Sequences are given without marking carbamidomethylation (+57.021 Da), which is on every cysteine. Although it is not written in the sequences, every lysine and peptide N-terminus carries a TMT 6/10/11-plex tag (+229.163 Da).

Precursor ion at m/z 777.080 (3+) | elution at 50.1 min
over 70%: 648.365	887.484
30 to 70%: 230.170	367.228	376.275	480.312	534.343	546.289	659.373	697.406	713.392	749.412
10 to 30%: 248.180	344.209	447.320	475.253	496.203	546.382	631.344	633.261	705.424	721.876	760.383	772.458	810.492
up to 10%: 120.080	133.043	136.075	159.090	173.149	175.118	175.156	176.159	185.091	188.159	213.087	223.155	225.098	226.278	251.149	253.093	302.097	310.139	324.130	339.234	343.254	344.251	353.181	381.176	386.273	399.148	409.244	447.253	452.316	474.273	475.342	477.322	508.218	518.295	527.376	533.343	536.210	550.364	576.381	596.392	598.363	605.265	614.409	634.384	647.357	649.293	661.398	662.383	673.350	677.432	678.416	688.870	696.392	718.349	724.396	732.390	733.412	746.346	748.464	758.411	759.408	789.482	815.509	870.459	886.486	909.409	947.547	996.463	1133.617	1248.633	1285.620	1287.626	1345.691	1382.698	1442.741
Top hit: NMAILDPPDADHLYSAK - 0.99
Chemical formula: C98[13C]8H167N23[15N]2O31S | Calculated monoisotopic mass: 2328.2190 Da | Backbone bonds with an ion: 14 of 16 | Source protein: Cell division cycle and apoptosis regulator protein 1 (CCAR1, Q8IX12) | Residues: 432-448 | Precursor neutral mass: 2328.218 Da | Order taken from the database: A10-D11, S15-A16
Matched peaks: 376.275 is y_1, 534.343 is y_3, 697.406 is y_4, 810.492 is y_5, 947.547 is y_6, 474.273 is y_6²⁺, 1133.617 is y_8, 1248.633 is y_9, 1345.691 is y_10, 673.350 is y_10²⁺, 1442.741 is y_11, 721.876 is y_11²⁺, 344.209 is b_1, 475.253 is b_2, 546.289 is b_3, 659.373 is b_4, 772.458 is b_5, 887.484 is b_6, 870.459 is b_6-NH3, 447.253 is a_2, 518.295 is a_3, 185.091 is int. DP-CO, 213.087 is int. DP, 223.155 is int. HL-CO, 225.098 is int. DH-CO, 251.149 is int. HL, 253.093 is int. DH, 302.097 is int. DAD, 310.139 is int. DPP, 324.130 is int. ADH, 381.176 is int. PPDA, 399.148 is int. PDAD, 496.203 is int. PPDAD, 536.210 is int. PDADH, 633.261 is int. PPDADH, 649.293 is int. PDADHL, 136.075 is imm(Y), 230.170 is intact tag

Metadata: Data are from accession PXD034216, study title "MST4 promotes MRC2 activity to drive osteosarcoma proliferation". Source species: Homo sapiens. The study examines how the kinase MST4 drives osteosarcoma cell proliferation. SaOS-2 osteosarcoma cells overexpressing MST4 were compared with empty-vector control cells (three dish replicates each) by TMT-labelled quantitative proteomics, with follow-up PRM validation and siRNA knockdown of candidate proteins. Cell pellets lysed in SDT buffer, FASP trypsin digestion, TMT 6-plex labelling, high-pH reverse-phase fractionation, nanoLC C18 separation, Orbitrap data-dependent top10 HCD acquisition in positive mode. Sample details: strain: SaOS-2; material: osteosarcoma cells; tmt mix: MST4 overexpression and empty vector control, three replicates each. Proteolytic enzyme: trypsin. Acquisition: HCD on Orbitrap Fusion.